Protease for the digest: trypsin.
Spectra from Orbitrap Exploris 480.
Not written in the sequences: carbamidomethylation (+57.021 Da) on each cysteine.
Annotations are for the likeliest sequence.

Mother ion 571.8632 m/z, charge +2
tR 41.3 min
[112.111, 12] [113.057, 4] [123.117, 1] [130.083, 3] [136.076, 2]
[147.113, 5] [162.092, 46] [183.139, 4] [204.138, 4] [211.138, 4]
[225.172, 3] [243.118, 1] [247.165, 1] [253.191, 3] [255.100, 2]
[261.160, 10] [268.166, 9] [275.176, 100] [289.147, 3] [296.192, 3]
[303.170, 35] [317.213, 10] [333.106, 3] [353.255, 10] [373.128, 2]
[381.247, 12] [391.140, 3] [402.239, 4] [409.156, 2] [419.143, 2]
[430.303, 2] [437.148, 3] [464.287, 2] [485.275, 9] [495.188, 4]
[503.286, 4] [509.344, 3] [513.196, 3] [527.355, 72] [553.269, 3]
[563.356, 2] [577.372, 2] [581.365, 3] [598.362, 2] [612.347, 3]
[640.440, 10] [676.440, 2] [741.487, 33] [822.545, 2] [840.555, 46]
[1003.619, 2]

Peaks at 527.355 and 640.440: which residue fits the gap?
The match is leucine or isoleucine (L/I): gap 113.085, residue mass 113.084.

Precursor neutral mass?
1141.712 Da, where the mass equals 2 times (m/z − 1.00728).

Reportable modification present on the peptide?
Yes. Present: an acetaldehyde adduct on the N-terminus.

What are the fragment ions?
112.111 is a(1) | 136.076 is imm(Y) | 147.113 is y(1) | 268.166 is PLG internal | 275.176 is a(2) | 303.170 is b(2) | 381.247 is IPLG internal | 402.239 is b(3) | 430.303 is y(4) | 485.275 is b(4)-H2O | 503.286 is b(4) | 527.355 is y(5) | 598.362 is b(5)-H2O | 640.440 is y(6) | 741.487 is y(7) | 822.545 is y(8)-H2O | 840.555 is y(8) | 1003.619 is y(9)

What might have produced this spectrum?
[Delta:H(2)C(2)]-LYVTIPLGIK
Confidence: 85%

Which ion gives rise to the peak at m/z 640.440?
For m/z 640.440, the assignment is y(6): the last 6 residues (IPLGIK), charge 1+.

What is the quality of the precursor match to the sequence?
The computed m/z is 571.8628; the error is therefore +0.7 ppm.

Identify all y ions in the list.
y1, y4, y5, y6, y7, y8 and y9.